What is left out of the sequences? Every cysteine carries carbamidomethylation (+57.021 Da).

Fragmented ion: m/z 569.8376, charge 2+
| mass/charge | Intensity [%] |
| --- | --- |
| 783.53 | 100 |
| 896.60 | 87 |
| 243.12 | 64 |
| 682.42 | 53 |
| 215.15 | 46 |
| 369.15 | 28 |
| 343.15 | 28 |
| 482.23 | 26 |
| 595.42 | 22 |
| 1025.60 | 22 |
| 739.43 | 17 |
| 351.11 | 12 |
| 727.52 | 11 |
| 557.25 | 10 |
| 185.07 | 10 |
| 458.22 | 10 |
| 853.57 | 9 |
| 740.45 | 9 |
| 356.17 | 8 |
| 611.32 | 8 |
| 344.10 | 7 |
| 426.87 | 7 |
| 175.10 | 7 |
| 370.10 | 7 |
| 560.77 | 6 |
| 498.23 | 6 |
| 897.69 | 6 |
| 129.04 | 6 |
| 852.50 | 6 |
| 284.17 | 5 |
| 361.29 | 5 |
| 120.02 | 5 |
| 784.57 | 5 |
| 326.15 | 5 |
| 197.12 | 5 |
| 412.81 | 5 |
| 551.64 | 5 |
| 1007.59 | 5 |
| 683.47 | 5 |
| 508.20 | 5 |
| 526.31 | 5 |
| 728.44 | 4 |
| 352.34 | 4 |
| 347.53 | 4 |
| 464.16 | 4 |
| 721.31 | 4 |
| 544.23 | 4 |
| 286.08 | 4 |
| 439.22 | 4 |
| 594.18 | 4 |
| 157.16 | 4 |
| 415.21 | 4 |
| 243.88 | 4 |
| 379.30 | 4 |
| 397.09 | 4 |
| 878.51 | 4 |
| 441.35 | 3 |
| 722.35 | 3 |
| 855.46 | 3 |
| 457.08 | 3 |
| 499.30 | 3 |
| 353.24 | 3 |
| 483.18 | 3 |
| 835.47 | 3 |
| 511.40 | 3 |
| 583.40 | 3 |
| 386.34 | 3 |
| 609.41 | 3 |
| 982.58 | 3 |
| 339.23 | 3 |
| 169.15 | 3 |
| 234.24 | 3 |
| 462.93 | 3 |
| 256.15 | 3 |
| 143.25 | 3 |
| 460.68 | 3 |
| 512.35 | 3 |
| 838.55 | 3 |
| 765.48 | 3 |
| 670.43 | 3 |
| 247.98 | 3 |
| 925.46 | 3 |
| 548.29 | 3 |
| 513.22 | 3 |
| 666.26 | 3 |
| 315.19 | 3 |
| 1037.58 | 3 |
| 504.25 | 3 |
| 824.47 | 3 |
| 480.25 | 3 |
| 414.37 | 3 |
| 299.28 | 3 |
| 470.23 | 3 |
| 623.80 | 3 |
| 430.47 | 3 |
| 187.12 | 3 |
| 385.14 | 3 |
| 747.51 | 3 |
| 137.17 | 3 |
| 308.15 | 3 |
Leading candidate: IEITSLLPSR[+10.0083]
How sure: 99%
Other possibilities: none in contention
Modifications: a heavy SILAC label on R10 | Precursor mass error: -2.3 ppm | Matched intensity: 60% | Taxon: Homo sapiens | Observed mass: 1137.661 Da
Fragment annotation:
y1: 185.07
a2: 215.15
b2: 243.12
y3-H2O: 351.11
b3: 356.17
y3: 369.15
y3 iso1: 370.10
b4-H2O: 439.22
y4: 482.23
y4 iso1: 483.18
b5-H2O: 526.31
b5: 544.23
y5: 595.42
y6: 682.42
y6 iso1: 683.47
y7-H2O: 765.48
y7: 783.53
y7 iso1: 784.57
y8-H2O: 878.51
y8: 896.60
y8 iso1: 897.69
y9-H2O: 1007.59
y9: 1025.60

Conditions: Sample origin: Homo sapiens. Sample details: strain: HEK293 Flp-In T-REx; material: whole cell lysate; medium: SILAC DMEM high glucose with 10% dialyzed FBS; time: 72 h after siRNA transfection; silac mix: TRABD siRNA versus non-targeting siRNA. enzyme=trypsin. Instrument used: Orbitrap Ascend. Fragmentation used: HCD. The fragment scans are low resolution (about ±0.5 m/z).